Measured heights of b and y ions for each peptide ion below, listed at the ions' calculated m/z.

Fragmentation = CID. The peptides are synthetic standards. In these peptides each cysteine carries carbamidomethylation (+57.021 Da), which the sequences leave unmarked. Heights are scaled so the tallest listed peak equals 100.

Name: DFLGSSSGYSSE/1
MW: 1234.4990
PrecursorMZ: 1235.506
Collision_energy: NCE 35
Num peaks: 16
433.208 2 b4+
485.188 3 y4+
520.240 5 b5+
542.209 3 y5+
607.272 5 b6+
629.241 17 y6+
694.304 8 b7+
716.273 23 y7+
751.326 10 b8+
803.305 14 y8+
860.327 72 y9+
914.389 100 b9+
973.411 55 y10+
1001.421 45 b10+
1088.453 32 b11+
1120.479 10 y11+

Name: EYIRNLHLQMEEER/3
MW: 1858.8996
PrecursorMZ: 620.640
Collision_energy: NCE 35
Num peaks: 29
175.119 2 y1+
293.113 2 b2+
304.162 59 y2+
347.147 1 y5++
411.177 1 y6++
433.204 12 y3+
463.746 78 b7++
467.719 12 y7++
520.288 49 b8++
536.248 17 y8++
562.247 27 y4+
584.317 40 b9++
592.790 7 y9++
649.812 17 y10++
676.341 7 b5+
693.287 66 y5+
714.359 29 b11++
727.862 9 y11++
778.880 100 b12++
784.404 20 y12++
789.425 37 b6+
821.346 65 y6+
843.401 26 b13++
865.936 5 y13++
926.484 40 b7+
934.430 53 y7+
1039.568 9 b8+
1071.489 2 y8+
1167.627 2 b9+

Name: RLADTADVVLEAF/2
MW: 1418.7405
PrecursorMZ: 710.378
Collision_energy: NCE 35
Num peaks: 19
237.123 4 y2+
314.674 4 b6++
366.166 3 y3+
421.722 2 b8++
456.257 1 b4+
471.256 12 b9++
479.250 8 y4+
527.798 21 b10++
557.304 2 b5+
578.318 22 y5+
592.320 84 b11++
628.341 100 b6+
677.387 1 y6+
743.368 3 b7+
842.437 19 b8+
941.505 35 b9+
1054.589 15 b10+
1183.632 13 b11+
1254.669 2 b12+

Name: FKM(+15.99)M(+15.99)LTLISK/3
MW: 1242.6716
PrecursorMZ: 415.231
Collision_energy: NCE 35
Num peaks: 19
147.113 4 y1+
230.660 8 y4++
234.145 21 y2+
276.171 8 b2+
281.184 8 y5++
285.624 12 b4++
342.166 42 b5++
347.229 62 y3+
392.690 67 b6++
449.232 12 b7++
460.313 100 y4+
484.761 25 y8++
505.774 8 b8++
548.809 58 y9++
561.361 88 y5+
570.241 8 b4+
674.445 4 y6+
683.326 8 b5+
784.373 4 b6+

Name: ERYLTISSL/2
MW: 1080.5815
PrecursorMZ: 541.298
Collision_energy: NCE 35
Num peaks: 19
219.134 21 y2+
281.653 2 b4++
286.151 5 b2+
306.166 28 y3+
388.719 2 b6++
419.250 14 y4+
432.235 6 b7++
449.214 7 b3+
475.751 45 b8++
476.777 13 y8++
520.298 100 y5+
562.298 12 b4+
633.382 2 y6+
663.346 9 b5+
776.430 47 b6+
796.445 5 y7+
863.462 28 b7+
950.494 13 b8+
952.546 2 y8+

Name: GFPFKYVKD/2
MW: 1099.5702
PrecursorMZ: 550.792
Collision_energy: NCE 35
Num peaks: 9
205.097 4 b2+
262.140 2 y2+
449.218 100 b4+
484.274 5 b8++
524.271 5 y4+
652.366 2 y5+
799.435 3 y6+
839.445 5 b7+
896.488 12 y7+